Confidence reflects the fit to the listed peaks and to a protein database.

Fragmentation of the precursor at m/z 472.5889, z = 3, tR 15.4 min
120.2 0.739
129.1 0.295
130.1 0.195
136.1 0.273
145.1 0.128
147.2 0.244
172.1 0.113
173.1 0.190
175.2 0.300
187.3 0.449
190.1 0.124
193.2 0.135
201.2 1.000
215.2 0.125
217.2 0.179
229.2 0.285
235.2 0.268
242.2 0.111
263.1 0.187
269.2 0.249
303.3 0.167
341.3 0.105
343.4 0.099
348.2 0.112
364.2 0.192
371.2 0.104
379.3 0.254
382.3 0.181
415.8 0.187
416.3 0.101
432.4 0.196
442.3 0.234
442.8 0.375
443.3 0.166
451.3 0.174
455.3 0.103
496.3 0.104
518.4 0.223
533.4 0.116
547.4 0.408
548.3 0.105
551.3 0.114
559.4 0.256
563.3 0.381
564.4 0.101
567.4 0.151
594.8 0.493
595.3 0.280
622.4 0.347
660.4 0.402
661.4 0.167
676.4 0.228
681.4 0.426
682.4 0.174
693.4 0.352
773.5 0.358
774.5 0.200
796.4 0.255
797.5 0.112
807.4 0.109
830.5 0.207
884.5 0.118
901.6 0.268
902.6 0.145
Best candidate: DGQTIQIIDEKR - 99%
Mods: none
Chemical formula: C59H102N18O22
Explained intensity: 23%
Cleavages seen: 8 of 11
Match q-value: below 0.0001
Organism: Nitrosopumilus maritimus
Observed mass: 1414.745 Da
Stretches of unproven order: D1-G2, Q3-I5
Explained peaks:
120.2 0.739 unknown
129.1 0.295 unknown
130.1 0.195 unknown
136.1 0.273 unknown
145.1 0.128 unknown
147.2 0.244 unknown
172.1 0.113 unknown
173.1 0.190 b(2)
175.2 0.300 y(1)
187.3 0.449 unknown
190.1 0.124 unknown
193.2 0.135 unknown
201.2 1.000 unknown
215.2 0.125 unknown
217.2 0.179 unknown
229.2 0.285 unknown
235.2 0.268 unknown
242.2 0.111 unknown
263.1 0.187 unknown
269.2 0.249 unknown
303.3 0.167 y(2)
341.3 0.105 unknown
343.4 0.099 unknown
348.2 0.112 unknown
364.2 0.192 unknown
371.2 0.104 unknown
379.3 0.254 unknown
382.3 0.181 unknown
415.8 0.187 unknown
416.3 0.101 unknown
432.4 0.196 y(3)
442.3 0.234 unknown
442.8 0.375 unknown
443.3 0.166 unknown
451.3 0.174 y(7)(2+)
455.3 0.103 unknown
496.3 0.104 unknown
518.4 0.223 unknown
533.4 0.116 unknown
547.4 0.408 y(4)
548.3 0.105 y(4) iso1
551.3 0.114 unknown
559.4 0.256 unknown
563.3 0.381 unknown
564.4 0.101 unknown
567.4 0.151 unknown
594.8 0.493 unknown
595.3 0.280 unknown
622.4 0.347 y(10)(2+)
660.4 0.402 y(5)
661.4 0.167 y(5) iso1
676.4 0.228 unknown
681.4 0.426 unknown
682.4 0.174 unknown
693.4 0.352 unknown
773.5 0.358 y(6)
774.5 0.200 y(6) iso1
796.4 0.255 unknown
797.5 0.112 unknown
807.4 0.109 unknown
830.5 0.207 unknown
884.5 0.118 unknown
901.6 0.268 y(7)
902.6 0.145 y(7) iso1

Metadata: Sample source (organism): Nitrosopumilus maritimus SCM1. Cleavage enzyme: trypsin. The experiment used Orbitrap Fusion as its mass spectrometer. Fragment masses are of low resolution, good to about 0.5 m/z.